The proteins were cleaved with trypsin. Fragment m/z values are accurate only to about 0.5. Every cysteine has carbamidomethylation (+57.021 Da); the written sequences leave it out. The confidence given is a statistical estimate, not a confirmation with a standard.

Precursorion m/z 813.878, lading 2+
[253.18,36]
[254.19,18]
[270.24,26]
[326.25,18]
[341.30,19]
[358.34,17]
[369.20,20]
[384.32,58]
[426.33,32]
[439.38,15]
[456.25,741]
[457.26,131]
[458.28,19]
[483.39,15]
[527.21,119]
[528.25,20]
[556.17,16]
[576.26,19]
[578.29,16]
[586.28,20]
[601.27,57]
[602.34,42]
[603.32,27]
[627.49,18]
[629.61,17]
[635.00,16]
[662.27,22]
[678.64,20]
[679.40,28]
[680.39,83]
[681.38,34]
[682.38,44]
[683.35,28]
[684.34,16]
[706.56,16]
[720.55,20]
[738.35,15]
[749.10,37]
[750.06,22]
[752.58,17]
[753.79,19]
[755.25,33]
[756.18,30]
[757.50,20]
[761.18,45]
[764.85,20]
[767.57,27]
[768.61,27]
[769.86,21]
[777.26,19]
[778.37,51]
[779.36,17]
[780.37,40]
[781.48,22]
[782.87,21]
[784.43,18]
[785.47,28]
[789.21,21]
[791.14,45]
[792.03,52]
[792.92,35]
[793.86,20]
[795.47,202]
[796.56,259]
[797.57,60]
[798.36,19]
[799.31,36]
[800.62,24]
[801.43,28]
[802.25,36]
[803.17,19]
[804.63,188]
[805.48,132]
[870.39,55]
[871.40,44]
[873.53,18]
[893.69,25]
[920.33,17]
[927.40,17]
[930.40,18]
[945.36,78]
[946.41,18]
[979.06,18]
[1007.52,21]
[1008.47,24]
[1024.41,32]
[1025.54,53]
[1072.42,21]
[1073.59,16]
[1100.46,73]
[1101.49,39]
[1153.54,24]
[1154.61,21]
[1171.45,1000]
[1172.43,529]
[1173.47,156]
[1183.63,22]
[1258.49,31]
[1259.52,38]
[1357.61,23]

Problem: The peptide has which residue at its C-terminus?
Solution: Arginine (R).

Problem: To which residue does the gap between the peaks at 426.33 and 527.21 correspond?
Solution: The residue matching the gap of 100.88 is threonine (T), residue mass 101.05.

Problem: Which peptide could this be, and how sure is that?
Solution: LRADPEECETGPPR (secure, 99%)

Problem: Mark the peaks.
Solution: 253.18: b2-NH3 | 270.24: b2 | 426.33: y4 | 456.25: b4 | 457.26: b4 13C | 527.21: y5 | 528.25: y5 13C | 586.28: y10++ | 679.40: y12++ | 682.38: b6 | 799.31: y7-NH3 | 804.63: parent-H2O++ | 945.36: y8 | 946.41: y8 13C | 1072.42: a9 | 1100.46: b9 | 1101.49: b9 13C | 1153.54: y10-H2O | 1154.61: y10-H2O 13C | 1171.45: y10 | 1172.43: y10 13C | 1258.49: b11 | 1357.61: y12

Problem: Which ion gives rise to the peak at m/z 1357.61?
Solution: Peak at m/z 1357.61, assigned y12: the last 12 residues (ADPEECETGPPR), charge 1+.